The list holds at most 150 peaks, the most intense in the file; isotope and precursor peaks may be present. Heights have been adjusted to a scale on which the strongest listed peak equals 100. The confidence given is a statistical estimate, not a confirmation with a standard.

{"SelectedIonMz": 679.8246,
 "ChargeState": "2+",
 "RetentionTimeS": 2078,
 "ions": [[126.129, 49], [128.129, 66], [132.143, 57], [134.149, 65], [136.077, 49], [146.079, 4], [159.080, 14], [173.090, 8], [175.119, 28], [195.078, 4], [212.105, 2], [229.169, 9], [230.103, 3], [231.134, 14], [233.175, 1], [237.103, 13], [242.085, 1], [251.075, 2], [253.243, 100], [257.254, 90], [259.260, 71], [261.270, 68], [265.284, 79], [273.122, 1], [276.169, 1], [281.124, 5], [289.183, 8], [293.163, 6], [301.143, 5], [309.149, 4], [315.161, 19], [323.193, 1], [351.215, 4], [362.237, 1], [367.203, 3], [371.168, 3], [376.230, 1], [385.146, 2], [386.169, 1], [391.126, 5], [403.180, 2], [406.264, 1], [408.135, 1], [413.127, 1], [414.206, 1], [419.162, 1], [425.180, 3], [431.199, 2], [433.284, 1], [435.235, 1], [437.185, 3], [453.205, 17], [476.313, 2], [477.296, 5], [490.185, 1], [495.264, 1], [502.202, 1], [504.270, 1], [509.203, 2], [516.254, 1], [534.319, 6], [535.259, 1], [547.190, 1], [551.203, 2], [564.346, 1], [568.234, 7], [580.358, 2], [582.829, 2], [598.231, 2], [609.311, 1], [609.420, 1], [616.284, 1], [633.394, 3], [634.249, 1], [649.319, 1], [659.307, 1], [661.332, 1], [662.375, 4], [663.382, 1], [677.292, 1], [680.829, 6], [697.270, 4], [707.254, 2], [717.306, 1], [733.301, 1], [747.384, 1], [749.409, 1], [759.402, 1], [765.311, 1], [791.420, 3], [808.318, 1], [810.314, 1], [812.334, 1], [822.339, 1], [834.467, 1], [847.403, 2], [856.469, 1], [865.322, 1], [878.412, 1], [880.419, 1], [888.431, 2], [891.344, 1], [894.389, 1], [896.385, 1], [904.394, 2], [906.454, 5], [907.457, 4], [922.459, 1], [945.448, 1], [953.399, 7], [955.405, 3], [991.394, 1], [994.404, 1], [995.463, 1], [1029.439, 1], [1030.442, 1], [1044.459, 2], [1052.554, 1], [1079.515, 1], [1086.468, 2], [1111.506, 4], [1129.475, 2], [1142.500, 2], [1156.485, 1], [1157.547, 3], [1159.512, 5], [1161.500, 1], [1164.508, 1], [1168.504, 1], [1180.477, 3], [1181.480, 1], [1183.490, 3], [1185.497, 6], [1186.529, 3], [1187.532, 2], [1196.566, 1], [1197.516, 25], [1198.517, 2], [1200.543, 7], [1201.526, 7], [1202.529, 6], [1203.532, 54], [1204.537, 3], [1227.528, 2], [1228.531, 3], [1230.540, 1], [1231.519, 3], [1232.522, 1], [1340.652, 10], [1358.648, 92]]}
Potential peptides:
- [TMTpro]-TAGQEDYDR (likely)
Peaks accounted for: reporter at 126.129, reporter at 128.129, reporter at 132.143, reporter at 134.149, imm Y at 136.077, y1 at 175.119, y2-NH3 at 273.122, b1 at 406.264, y3 at 453.205, b2 at 477.296, b3 at 534.319, y4-NH3 at 551.203, y4 at 568.234, b4 at 662.375, b4 13C at 663.382, y5 at 697.270, b5 at 791.420, y6-NH3 at 808.318, y7-NH3 at 865.322, b6-H2O at 888.431, b6 at 906.454, b6 13C at 907.457, y8 at 953.399, precursor at 1358.648

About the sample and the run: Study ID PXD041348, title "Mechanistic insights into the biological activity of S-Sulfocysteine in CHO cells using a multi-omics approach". The sample was taken from Cricetulus griseus. The sample: run type: fraction series; strain: CHO-K1 GS; material: cells; extract: tryptic peptides, high pH reversed-phase fraction; fraction: fraction 1. The peptides result from digestion with trypsin. Acquisition was done on timsTOF Pro.